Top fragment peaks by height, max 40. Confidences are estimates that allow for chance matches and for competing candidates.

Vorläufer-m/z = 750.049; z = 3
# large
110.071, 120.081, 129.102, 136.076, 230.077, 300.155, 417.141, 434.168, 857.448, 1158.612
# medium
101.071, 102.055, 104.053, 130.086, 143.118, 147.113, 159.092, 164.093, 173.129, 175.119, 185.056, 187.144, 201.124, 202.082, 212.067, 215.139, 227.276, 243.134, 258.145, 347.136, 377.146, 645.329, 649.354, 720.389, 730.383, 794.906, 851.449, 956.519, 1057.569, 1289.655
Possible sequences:
- DNFGIIEGLMTTVHATTATQK (0.99)
Modified residues: none
Formula: C97H158N26O33S
Monoisotopic mass: 2247.1205 Da
Matched intensity: 84%
Bonds covered: 14 of 20
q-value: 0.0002
Measured neutral mass: 2247.125 Da
Residues whose order the peaks leave open: D1-N2, G8-L9, T16-Q20
Peak identities: 120.081 Imm-F, 230.077 b(2)+, 110.071 Imm-H, 129.102 y(1)-H2O+, 857.448 y(8)+, 300.155 int IEG, 434.168 b(4)+, 417.141 b(4)-NH3+, 1158.612 y(11)+, 147.113 y(1)+, 1289.655 y(12)+, 730.383 y(14)++, 720.389 y(7)+, 101.071 Imm-Q, 215.139 int IE-CO, 794.906 y(15)++, 851.449 y(16)++, 104.053 Imm-M, 1057.569 y(10)+, 130.086 y(1)-NH3+, 243.134 int IE, 956.519 y(9)+, 377.146 b(3)+, 202.082 a(2)+, 102.055 Imm-E, 212.067 b(2)-H2O+, 201.124 int TV, 649.354 y(6)+, 173.129 int TV-CO, 645.329 y(12)++, 258.145 y(2)-NH3+

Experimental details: The protease here was trypsin. Acquired with HCD fragmentation.